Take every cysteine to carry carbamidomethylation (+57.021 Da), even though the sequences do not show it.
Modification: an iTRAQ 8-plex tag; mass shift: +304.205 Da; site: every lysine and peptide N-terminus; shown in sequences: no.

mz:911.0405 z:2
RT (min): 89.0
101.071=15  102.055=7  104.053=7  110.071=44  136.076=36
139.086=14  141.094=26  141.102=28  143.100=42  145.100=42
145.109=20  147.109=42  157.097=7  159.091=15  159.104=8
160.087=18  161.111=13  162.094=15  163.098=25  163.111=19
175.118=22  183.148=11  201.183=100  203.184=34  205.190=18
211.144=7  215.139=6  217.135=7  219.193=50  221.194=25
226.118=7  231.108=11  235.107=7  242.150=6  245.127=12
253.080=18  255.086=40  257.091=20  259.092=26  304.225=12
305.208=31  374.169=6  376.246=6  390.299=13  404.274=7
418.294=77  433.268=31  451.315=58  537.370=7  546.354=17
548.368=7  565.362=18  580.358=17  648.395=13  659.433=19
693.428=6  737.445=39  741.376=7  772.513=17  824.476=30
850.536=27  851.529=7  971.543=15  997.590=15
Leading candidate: LFTALFPFEK
How sure: 0.99
Formula: C76[13C]14H137N17[15N]2O20
Calculated monoisotopic mass: 1820.0698 Da
Share of listed intensity explained: 27%
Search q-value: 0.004
From protein: Integrin alpha-M (ITGAM, P11215)
Residues: 759-768
Neutral mass: 1820.066 Da
Assigned peaks: 451.315 (y1) | 580.358 (y2) | 824.476 (y4) | 971.543 (y5) | 418.294 (b1) | 565.362 (b2) | 737.445 (b4) | 850.536 (b5) | 997.590 (b6) | 648.395 (b3-H2O) | 390.299 (a1) | 537.370 (a2) | 374.169 (int(PFE)) | 102.055 (imm E) | 305.208 (whole tag)

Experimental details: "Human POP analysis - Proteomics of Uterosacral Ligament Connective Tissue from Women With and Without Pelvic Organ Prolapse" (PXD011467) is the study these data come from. This sample is of Homo sapiens origin. The study looks for proteins that differ in uterosacral ligament connective tissue between women with pelvic organ prolapse and control women. Tissue from four prolapse patients and four controls was labelled with iTRAQ, and the labelled samples were pooled and analysed together; candidates were checked by western blot. Sample details: material: uterosacral ligament connective tissue. The peptides come from proteins digested with trypsin. Which instrument? Q Exactive.